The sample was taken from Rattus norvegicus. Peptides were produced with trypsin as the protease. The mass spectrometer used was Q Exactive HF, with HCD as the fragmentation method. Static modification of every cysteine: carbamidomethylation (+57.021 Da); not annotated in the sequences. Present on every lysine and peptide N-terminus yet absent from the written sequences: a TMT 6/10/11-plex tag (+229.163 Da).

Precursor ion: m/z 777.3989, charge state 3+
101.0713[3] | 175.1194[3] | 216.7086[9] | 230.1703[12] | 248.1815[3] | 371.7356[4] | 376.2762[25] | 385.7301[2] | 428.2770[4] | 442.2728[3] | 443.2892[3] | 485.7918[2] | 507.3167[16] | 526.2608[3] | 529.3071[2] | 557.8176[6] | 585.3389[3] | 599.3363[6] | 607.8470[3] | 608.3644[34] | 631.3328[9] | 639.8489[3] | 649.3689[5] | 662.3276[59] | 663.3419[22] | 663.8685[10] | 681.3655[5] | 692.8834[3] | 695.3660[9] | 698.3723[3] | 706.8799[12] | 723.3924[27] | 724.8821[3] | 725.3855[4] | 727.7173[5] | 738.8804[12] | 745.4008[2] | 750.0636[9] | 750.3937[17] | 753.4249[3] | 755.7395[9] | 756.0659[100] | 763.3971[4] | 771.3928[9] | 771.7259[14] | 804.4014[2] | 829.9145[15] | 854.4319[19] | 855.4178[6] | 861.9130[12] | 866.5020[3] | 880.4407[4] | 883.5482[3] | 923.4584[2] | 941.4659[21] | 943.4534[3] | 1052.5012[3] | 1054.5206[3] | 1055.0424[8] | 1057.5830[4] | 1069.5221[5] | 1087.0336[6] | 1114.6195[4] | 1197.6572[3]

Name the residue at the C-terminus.
K (lysine).

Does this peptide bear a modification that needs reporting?
Yes, oxidation on M10.

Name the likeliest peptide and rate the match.
1. GRPMVISSGM[+15.9949]QSMDTMK	0.99

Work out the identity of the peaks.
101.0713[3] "imm Q" | 175.1194[3] "?" | 216.7086[9] "?" | 230.1703[12] "cleaved tag" | 248.1815[3] "?" | 371.7356[4] "?" | 376.2762[25] "y1" | 385.7301[2] "b5^2+" | 428.2770[4] "?" | 442.2728[3] "b6^2+" | 443.2892[3] "b2" | 485.7918[2] "b7^2+" | 507.3167[16] "y2" | 526.2608[3] "y7-H2O^2+" | 529.3071[2] "b8^2+" | 557.8176[6] "b9^2+" | 585.3389[3] "?" | 599.3363[6] "?" | 607.8470[3] "?" | 608.3644[34] "y3" | 631.3328[9] "b10^2+" | 639.8489[3] "?" | 649.3689[5] "?" | 662.3276[59] "?" | 663.3419[22] "?" | 663.8685[10] "?" | 681.3655[5] "?" | 692.8834[3] "?" | 695.3660[9] "b11^2+" | 698.3723[3] "?" | 706.8799[12] "?" | 723.3924[27] "y4" | 724.8821[3] "?" | 725.3855[4] "?" | 727.7173[5] "?" | 738.8804[12] "b12^2+" | 745.4008[2] "?" | 750.0636[9] "?" | 750.3937[17] "?" | 753.4249[3] "b5-NH3" | 755.7395[9] "?" | 756.0659[100] "precursor-CH4SO^3+" | 763.3971[4] "?" | 771.3928[9] "precursor-H2O^3+" | 771.7259[14] "precursor-NH3^3+" | 804.4014[2] "b13^2+" | 829.9145[15] "?" | 854.4319[19] "y5" | 855.4178[6] "?" | 861.9130[12] "b14^2+" | 866.5020[3] "b6-NH3" | 880.4407[4] "?" | 883.5482[3] "b6" | 923.4584[2] "y6-H2O" | 941.4659[21] "y6" | 943.4534[3] "?" | 1052.5012[3] "y7-NH3" | 1054.5206[3] "?" | 1055.0424[8] "?" | 1057.5830[4] "?" | 1069.5221[5] "y7" | 1087.0336[6] "?" | 1114.6195[4] "b9" | 1197.6572[3] "b10-CH4SO"

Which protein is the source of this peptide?
N-acetylneuraminate-9-phosphate synthase (Nans, A0A8I6GKW3), residues 150 to 166 (other genes whose proteins hold it: 1).

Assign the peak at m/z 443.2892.
The peak at m/z 443.2892 comes from b2, that is, the first 2 residues (GR), charge 1+.